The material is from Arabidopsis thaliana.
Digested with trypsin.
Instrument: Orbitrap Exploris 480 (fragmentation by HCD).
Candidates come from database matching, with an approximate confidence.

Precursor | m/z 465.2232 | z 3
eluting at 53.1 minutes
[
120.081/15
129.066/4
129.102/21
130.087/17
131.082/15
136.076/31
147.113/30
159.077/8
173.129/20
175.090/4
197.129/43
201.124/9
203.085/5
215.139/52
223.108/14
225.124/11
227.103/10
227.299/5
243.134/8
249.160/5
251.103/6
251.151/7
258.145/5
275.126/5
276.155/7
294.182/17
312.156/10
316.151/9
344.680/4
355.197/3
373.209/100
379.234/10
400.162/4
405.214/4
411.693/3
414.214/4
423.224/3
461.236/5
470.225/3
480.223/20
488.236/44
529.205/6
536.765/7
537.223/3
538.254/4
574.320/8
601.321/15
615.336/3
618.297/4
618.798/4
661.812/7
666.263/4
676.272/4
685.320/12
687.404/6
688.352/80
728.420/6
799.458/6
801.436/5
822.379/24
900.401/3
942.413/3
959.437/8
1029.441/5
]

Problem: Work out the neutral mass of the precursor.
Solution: Evaluating 3 × (m/z − 1.00728) gives 1392.648 Da.

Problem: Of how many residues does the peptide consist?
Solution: A total of 11 residues.

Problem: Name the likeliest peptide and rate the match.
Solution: ASYLHHFDEFK 0.99

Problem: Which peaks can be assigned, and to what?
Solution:
* 120.081 = imm F
* 129.102 = y1-H2O
* 130.087 = y1-NH3
* 131.082 = a2
* 136.076 = imm Y
* 147.113 = y1
* 159.077 = b2
* 294.182 = y2
* 400.162 = int(HFD)
* 405.214 = y3-H2O
* 411.693 = y6^2+
* 414.214 = int(YLH)
* 423.224 = y3
* 480.223 = y7^2+
* 529.205 = int(HFDE)
* 536.765 = y8^2+
* 537.223 = int(HHFD)
* 538.254 = y4
* 618.297 = y9^2+
* 618.798 = y9^2+ isotope
* 661.812 = y10^2+
* 685.320 = y5
* 822.379 = y6
* 942.413 = y7-NH3
* 959.437 = y7

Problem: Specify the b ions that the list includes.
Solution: b2.

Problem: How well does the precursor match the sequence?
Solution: +1.1 ppm, based on a calculated m/z of 465.2227.

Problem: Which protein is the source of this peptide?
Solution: Mitochondrial outer membrane protein porin 2 (VDAC2, Q9FJX3), residues 184 to 194 (other genes whose proteins hold it: 2).

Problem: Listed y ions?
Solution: y1, y2, y3, y4, y5, y6, y7, y8, y9 and y10.